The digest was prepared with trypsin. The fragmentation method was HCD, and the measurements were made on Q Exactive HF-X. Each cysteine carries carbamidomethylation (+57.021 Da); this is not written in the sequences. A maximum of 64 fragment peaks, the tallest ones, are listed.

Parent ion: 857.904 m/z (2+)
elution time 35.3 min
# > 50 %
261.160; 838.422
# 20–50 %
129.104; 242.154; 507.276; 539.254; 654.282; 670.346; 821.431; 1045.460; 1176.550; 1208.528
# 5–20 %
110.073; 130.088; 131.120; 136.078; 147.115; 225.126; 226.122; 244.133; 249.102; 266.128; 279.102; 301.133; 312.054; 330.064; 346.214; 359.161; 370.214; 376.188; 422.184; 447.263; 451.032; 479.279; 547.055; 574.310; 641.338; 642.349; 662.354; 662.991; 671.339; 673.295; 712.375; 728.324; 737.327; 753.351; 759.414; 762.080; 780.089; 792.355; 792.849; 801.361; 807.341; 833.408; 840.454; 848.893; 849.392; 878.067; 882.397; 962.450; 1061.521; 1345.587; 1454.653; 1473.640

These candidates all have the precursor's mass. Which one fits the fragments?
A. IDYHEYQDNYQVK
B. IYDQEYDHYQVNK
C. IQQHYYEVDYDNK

It is C, IQQHYYEVDYDNK. Matching the b and y ions to the spectrum gives 2 for A, 3 for B and 21 for C.

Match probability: 99%
Peak assignments: y(1) 147.115, y(2) 261.160, y(3) 376.188, y(4) 539.254, y(5) 654.282, y(6) 753.351, y(7) 882.397, y(8) 1045.460, y(9) 1208.528, y(10) 1345.587, y(10)(2+) 673.295, y(11) 1473.640, y(11)(2+) 737.327, y(12)(2+) 801.361, b(2) 242.154, b(3) 370.214, b(4) 507.276, b(5) 670.346, b(6) 833.408, b(7) 962.450, b(8) 1061.521, b(9) 1176.550, b(11) 1454.653, y(1)-18 129.104, y(1)-17 130.088, y(2)-17 244.133, y(3)-17 359.161, y(11)-18(2+) 728.324, y(12)-18(2+) 792.355, y(12)-17(2+) 792.849, b(2)-17 225.126, a(4) 479.279, a(5) 642.349, precursor-18(2+) 848.893, precursor-17(2+) 849.392, internal-QH 266.128, internal-DY 279.102, internal-HY 301.133, Imm-H 110.073, Imm-Y 136.078